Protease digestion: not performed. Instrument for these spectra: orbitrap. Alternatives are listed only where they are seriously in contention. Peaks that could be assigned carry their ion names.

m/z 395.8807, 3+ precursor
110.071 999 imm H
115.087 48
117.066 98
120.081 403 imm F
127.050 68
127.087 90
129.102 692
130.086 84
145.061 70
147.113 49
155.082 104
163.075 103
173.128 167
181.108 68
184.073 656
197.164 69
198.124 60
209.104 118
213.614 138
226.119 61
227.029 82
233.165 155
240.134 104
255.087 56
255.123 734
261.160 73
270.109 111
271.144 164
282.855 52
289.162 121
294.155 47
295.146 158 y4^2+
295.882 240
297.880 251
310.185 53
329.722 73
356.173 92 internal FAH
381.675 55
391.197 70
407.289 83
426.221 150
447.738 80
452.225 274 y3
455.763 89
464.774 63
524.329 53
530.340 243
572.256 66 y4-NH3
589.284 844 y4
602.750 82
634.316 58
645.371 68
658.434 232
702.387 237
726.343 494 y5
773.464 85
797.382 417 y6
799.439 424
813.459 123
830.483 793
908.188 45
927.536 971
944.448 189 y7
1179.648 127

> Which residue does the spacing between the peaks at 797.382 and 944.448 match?
Subtraction gives 147.066, which matches the residue mass of phenylalanine (F) (147.068).

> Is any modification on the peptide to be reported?
No.

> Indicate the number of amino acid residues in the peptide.
9 residues long.

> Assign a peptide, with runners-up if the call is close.
KLFAHHNRY
Reliability: 99%
Not ruled out: none
Probable co-eluting peptide: GSLPGDKIRNK (3+), giving b2 145.061, y1 147.113, y4 530.340, y5 658.434, y6 773.464, y7 830.483, y8 927.536